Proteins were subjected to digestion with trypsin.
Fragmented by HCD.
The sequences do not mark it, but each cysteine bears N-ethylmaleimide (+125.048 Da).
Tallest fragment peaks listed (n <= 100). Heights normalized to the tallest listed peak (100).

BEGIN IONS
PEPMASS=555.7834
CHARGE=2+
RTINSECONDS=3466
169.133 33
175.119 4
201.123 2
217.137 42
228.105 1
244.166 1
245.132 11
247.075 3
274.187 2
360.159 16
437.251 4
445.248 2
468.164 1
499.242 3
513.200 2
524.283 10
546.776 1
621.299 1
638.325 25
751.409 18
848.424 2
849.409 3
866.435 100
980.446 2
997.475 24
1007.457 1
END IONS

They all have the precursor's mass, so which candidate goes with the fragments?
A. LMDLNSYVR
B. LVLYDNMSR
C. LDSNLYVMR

A, LMDLNSYVR.

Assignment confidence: very high, 99%
Peak assignments: 175.119 = y1, 274.187 = y2, 437.251 = y3, 524.283 = y4, 638.325 = y5, 751.409 = y6, 866.435 = y7, 997.475 = y8, 499.242 = y8++, 245.132 = b2, 360.159 = b3, 621.299 = y5-NH3, 848.424 = y7-H2O, 849.409 = y7-NH3, 980.446 = y8-NH3, 217.137 = a2, 546.776 = parent-H2O++, 247.075 = int MD